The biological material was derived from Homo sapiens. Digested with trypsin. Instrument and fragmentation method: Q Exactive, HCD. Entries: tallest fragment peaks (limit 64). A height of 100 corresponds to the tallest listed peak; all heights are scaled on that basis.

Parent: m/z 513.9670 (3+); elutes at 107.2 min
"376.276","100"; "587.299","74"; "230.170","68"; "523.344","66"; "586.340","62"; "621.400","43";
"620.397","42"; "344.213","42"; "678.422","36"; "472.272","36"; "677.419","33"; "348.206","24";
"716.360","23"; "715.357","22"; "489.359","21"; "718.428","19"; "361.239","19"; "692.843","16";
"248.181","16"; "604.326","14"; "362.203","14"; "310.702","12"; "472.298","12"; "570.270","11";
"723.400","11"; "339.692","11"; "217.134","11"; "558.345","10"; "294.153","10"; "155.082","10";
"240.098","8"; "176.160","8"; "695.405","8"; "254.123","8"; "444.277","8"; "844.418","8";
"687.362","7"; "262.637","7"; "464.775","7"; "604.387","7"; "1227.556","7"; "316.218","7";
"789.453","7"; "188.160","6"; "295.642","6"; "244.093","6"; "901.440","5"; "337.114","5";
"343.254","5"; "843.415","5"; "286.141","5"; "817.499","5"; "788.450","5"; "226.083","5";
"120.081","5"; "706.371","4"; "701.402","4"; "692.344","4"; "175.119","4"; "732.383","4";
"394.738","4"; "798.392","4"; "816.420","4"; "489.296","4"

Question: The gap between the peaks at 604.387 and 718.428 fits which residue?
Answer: It works out to 114.041, which fits asparagine (N) (residue mass 114.043).

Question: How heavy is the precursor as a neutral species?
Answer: M = (m/z − 1.00728) × 3 = 1538.879 Da.

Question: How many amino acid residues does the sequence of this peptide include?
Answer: Number of residues: 9.

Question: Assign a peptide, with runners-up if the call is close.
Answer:
1. [TMT6plex]-LENHVNDIK[TMT6plex] [high, 99%]

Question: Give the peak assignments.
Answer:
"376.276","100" y1+; "587.299","74" unknown; "230.170","68" whole tag; "523.344","66" unknown; "586.340","62" b3+; "621.400","43" unknown;
"620.397","42" unknown; "344.213","42" unknown; "678.422","36" unknown; "472.272","36" unknown; "677.419","33" unknown; "348.206","24" unknown;
"716.360","23" unknown; "715.357","22" unknown; "489.359","21" y2+; "718.428","19" y4+; "361.239","19" unknown; "692.843","16" unknown;
"248.181","16" unknown; "604.326","14" unknown; "362.203","14" b4++; "310.702","12" unknown; "472.298","12" b2+; "570.270","11" unknown;
"723.400","11" b4+; "339.692","11" unknown; "217.134","11" unknown; "558.345","10" a3+; "294.153","10" unknown; "155.082","10" unknown;
"240.098","8" unknown; "176.160","8" unknown; "695.405","8" a4+; "254.123","8" unknown; "444.277","8" unknown; "844.418","8" unknown;
"687.362","7" unknown; "262.637","7" unknown; "464.775","7" unknown; "604.387","7" y3+; "1227.556","7" unknown; "316.218","7" unknown;
"789.453","7" unknown; "188.160","6" unknown; "295.642","6" unknown; "244.093","6" unknown; "901.440","5" unknown; "337.114","5" unknown;
"343.254","5" b1+; "843.415","5" unknown; "286.141","5" unknown; "817.499","5" y5+; "788.450","5" unknown; "226.083","5" unknown;
"120.081","5" unknown; "706.371","4" b4-NH3+; "701.402","4" y4-NH3+; "692.344","4" unknown; "175.119","4" unknown; "732.383","4" unknown;
"394.738","4" unknown; "798.392","4" unknown; "816.420","4" unknown; "489.296","4" unknown

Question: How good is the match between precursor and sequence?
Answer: The m/z calculates to 513.9680, so the error is -2.0 ppm.

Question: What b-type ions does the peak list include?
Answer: b1, b2, b3 and b4.

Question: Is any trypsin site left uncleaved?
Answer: Zero.